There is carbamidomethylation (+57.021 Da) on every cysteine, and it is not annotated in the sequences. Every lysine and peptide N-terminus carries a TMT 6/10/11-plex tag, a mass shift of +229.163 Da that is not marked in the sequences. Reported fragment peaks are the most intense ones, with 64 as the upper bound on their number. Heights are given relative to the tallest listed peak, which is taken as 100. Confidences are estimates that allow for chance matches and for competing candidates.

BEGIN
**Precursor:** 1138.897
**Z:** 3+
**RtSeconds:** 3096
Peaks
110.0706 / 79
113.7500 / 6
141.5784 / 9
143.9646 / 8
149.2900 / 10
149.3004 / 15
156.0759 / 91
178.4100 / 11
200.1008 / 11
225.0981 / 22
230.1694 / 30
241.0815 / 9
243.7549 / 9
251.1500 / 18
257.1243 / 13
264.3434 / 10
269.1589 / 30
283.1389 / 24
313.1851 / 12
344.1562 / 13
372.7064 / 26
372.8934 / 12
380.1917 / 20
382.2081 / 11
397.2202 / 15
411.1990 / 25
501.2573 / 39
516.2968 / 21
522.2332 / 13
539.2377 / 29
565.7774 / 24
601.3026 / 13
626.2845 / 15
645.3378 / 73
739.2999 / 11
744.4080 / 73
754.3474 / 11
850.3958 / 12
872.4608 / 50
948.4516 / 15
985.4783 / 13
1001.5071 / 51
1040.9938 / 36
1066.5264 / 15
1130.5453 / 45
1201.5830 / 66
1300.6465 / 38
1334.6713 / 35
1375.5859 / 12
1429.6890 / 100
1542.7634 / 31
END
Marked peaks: imm(H) (110.0706), y1 (156.0759), AQ internal (200.1008), HS internal (225.0981), intact tag (230.1694), y2-H2O (251.1500), QQ internal (257.1243), y2 (269.1589), GQP internal (283.1389), QLA internal (313.1851), QQS internal (344.1562), y3-NH3 (380.1917), y3 (397.2202), QPGQ internal (411.1990), b3 (516.2968), PGQQQS internal (626.2845), b4 (645.3378), b5 (744.4080), b6 (872.4608), b15²⁺ (948.4516), b7 (1001.5071), b17²⁺ (1040.9938), b8 (1130.5453), b9 (1201.5830), b10 (1300.6465), y12 (1334.6713), b11 (1429.6890), b12 (1542.7634)
Assignment: TGQEVQEEAVEIHSEGQPGQQQSQLAQLH (99%)
Modifications: only the fixed ones
Monoisotopic mass: 3413.6650 Da
Matched intensity: 76%
Protein: Nuclear mitotic apparatus protein 1 (Numa1, E9Q7G0)
Protein positions: 837-865
Organism: Mus musculus
Neutral mass: 3413.669 Da
Specificity: one end was not made by the enzyme
Order taken from the database: T1-Q3, H13-E15, G16-Q17, P18-A26

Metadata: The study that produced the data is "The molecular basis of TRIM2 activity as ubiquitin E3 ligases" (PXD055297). The study's record names Homo sapiens and Mus musculus. The sample: method: TMT isobaric labelling, high pH reversed-phase fractionation, nanoLC-MS/MS DDA; fraction: fraction 3. The peptides come from proteins digested with trypsin. Frag. method: HCD.